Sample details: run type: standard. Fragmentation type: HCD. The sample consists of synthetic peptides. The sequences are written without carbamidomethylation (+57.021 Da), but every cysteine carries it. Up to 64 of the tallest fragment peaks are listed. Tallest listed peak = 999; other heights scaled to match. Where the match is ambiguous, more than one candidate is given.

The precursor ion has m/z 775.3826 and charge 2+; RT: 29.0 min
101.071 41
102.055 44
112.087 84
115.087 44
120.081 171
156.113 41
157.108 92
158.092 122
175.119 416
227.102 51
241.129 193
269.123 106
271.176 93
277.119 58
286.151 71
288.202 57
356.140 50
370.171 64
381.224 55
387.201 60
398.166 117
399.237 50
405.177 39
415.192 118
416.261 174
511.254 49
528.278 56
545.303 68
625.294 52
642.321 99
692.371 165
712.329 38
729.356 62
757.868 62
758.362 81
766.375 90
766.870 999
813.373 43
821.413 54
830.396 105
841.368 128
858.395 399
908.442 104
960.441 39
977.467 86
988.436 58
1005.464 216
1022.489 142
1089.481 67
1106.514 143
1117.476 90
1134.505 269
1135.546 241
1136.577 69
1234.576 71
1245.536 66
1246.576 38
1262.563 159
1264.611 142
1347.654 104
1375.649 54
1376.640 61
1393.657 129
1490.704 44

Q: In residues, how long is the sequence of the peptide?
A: Residue count: 12.

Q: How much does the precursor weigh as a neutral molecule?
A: In daltons, 1548.751, from (m/z − 1.00728) × 2.

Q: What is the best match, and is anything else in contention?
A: REEINSEFEQIR
Assignment confidence: high, 99%

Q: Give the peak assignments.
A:
- 766.870: precursor-NH3^2+
- 175.119: y1
- 858.395: b7
- 1134.505: b9
- 1005.464: b8
- 416.261: y3
- 120.081: F immonium
- 692.371: y5
- 1262.563: b10
- 1106.514: a9
- 1022.489: y8
- 1264.611: y10
- 1393.657: y11
- 841.368: b7-NH3
- 158.092: y1-NH3
- 415.192: b3
- 398.166: b3-NH3
- 269.123: b2-NH3
- 830.396: a7
- 908.442: y7
- 1347.654: a11
- 642.321: b5
- 271.176: y2-NH3
- 157.108: y1-H2O
- 766.375: precursor-H2O^2+
- 1117.476: b9-NH3
- 977.467: a8
- 112.087: R-NH3 immonium
- 1234.576: a10
- 286.151: b2
- 545.303: y4
- 1245.536: b10-NH3
- 729.356: b6
- 1376.640: y11-NH3
- 387.201: a3
- 988.436: b8-NH3
- 277.119: int EF
- 288.202: y2
- 528.278: b4
- 1375.649: b11
- 821.413: y6
- 625.294: b5-NH3
- 399.237: y3-NH3
- 511.254: b4-NH3
- 102.055: E immonium
- 101.071: Q immonium
- 405.177: int FEQ
- 712.329: b6-NH3

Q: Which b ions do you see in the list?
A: b2, b3, b4, b5, b6, b7, b8, b9, b10 and b11.

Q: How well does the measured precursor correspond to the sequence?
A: The error is -1.7 ppm, given a calculated m/z of 775.3839.

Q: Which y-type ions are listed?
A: y1, y2, y3, y4, y5, y6, y7, y8, y10 and y11.

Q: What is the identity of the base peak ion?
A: It is precursor-NH3^2+ at m/z 766.870: the whole peptide after loss of ammonia.